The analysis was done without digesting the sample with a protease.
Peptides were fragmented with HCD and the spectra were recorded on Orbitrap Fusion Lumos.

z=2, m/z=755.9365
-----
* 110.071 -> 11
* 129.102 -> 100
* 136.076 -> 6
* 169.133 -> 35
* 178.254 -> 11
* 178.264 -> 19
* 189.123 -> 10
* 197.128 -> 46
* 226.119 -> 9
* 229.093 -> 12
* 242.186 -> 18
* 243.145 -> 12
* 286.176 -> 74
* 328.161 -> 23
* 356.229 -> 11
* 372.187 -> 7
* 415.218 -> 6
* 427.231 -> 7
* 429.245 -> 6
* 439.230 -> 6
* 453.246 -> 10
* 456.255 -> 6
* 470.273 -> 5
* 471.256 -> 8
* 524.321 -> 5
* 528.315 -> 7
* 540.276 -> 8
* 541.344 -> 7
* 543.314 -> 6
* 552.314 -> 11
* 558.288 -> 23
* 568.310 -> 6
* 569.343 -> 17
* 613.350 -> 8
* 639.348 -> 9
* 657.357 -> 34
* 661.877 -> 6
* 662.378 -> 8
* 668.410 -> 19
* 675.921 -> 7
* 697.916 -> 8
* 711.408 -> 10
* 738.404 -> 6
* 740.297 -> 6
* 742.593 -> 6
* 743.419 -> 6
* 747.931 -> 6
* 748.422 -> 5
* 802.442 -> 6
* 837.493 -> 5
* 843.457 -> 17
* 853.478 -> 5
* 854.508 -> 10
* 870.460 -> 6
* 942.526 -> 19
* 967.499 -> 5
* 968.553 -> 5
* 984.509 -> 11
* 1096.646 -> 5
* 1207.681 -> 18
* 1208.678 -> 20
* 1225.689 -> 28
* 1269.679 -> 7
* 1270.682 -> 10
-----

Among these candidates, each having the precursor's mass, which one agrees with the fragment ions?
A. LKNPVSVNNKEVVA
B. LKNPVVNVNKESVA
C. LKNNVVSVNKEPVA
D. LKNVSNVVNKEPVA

Candidate C: LKNNVVSVNKEPVA. b and y ions matched in the spectrum: 6 for A, 6 for B, 20 for C and 15 for D.

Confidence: firm, 99%
Peak identities: 286.18 (y3) | 197.13 (internal PV) | 169.13 (internal PV-CO) | 657.36 (y6) | 1225.69 (b11) | 328.16 (internal NNV) | 1208.68 (b11-H2O isotope) | 942.53 (y9) | 668.41 (b6) | 242.19 (b2) | 1207.68 (b11-H2O) | 843.46 (y8) | 569.34 (b5) | 243.15 (internal KN) | 229.09 (internal NN) | 552.31 (b5-NH3) | 356.23 (b3) | 854.51 (b8) | 711.41 (b13++) | 1270.68 (y12 isotope) | 189.12 (y2) | 453.25 (b4-NH3) | 639.35 (y6-H2O) | 471.26 (internal VNKE) | 662.38 (b12++ isotope) | 613.35 (b11++) | 372.19 (internal NKE) | 1269.68 (y12) | 541.34 (a5) | 427.23 (internal NNVV) | 429.25 (internal SVNK) | 456.26 (internal KNNV) | 661.88 (b12++) | 543.31 (y5) | 415.22 (y4) | 470.27 (b4) | 968.55 (b9) | 1096.65 (b10)